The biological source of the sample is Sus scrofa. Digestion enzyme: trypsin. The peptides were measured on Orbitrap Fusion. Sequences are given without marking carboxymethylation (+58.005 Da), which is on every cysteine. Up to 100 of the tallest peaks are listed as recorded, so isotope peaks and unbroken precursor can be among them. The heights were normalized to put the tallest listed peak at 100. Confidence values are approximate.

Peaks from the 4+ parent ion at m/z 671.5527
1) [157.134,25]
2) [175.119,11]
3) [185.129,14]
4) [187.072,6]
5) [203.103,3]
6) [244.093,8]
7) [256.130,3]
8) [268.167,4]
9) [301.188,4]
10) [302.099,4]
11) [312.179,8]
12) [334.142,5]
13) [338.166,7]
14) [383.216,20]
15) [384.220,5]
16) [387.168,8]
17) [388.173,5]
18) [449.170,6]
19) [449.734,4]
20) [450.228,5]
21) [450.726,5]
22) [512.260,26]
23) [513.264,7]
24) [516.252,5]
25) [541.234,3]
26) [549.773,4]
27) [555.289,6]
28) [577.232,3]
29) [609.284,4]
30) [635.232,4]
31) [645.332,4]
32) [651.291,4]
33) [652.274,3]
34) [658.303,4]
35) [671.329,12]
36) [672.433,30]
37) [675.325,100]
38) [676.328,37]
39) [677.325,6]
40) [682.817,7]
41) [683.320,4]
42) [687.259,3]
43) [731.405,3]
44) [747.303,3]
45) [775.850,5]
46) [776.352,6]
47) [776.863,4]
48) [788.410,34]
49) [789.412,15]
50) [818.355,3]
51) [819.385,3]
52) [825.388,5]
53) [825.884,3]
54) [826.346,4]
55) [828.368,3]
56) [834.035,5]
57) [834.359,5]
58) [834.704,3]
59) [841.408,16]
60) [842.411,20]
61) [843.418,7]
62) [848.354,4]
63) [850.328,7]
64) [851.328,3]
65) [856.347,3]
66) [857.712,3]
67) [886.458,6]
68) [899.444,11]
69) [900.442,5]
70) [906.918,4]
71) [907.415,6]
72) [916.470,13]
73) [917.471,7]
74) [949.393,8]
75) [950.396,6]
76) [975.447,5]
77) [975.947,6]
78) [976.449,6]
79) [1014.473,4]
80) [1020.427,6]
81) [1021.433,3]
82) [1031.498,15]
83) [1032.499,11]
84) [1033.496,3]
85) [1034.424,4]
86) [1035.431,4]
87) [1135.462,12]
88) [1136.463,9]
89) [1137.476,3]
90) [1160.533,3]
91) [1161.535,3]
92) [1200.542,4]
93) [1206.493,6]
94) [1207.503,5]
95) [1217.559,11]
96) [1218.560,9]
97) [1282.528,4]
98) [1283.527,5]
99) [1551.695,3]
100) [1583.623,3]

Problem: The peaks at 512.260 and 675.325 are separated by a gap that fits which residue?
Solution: Measured gap 163.065 versus residue mass 163.063: a match to tyrosine (Y).

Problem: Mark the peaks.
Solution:
y1 +R: 175.12
y2 +H: 312.18
y3 +A: 383.22
y4 +E: 512.26
y5 +Y: 675.33
y5^2+: 338.17
y6 +I: 788.41
y7 +Q: 916.47
y8 +D: 1031.50
y8^2+: 516.25
y9 +E: 1160.53
y10 +G: 1217.56
y10^2+: 609.28
y11^2+ +F: 682.82
y13^2+ +GE: 775.85
y14^2+ +V: 825.39
y15^2+ +Y: 906.92
y16^2+ +H: 975.45
b2 +LA: 185.13
y5-17: 658.30
y7-17: 899.44
y7-18^2+: 449.73
y7-17^2+: 450.23
y8-17: 1014.47
y10-17: 1200.54
b3-18: 268.17
b11-18^2+: 651.29
a2: 157.13
int GE: 187.07
int TT: 203.10
int DQ: 244.09
int GED: 302.10
int GEF: 334.14
int FGED: 449.17
y3 13C: 384.22
y7-17^2+ 13C: 450.73
y4 13C: 513.26
y5 13C: 676.33
y5 13C2: 677.33
y11^2+ 13C: 683.32
y13^2+ 13C: 776.35
y6 13C: 789.41
y14^2+ 13C: 825.88
y7-17 13C: 900.44
y15^2+ 13C: 907.42
y7 13C: 917.47
y16^2+ 13C: 975.95
y16^2+ 13C2: 976.45
y8 13C: 1032.50
y8 13C2: 1033.50
y9 13C: 1161.54
y10 13C: 1218.56

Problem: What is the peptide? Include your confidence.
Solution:
#1 LATTCWHYVGEFGEDQIYEAHR 99%

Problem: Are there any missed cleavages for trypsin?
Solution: No missed sites.

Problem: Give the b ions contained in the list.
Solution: b2.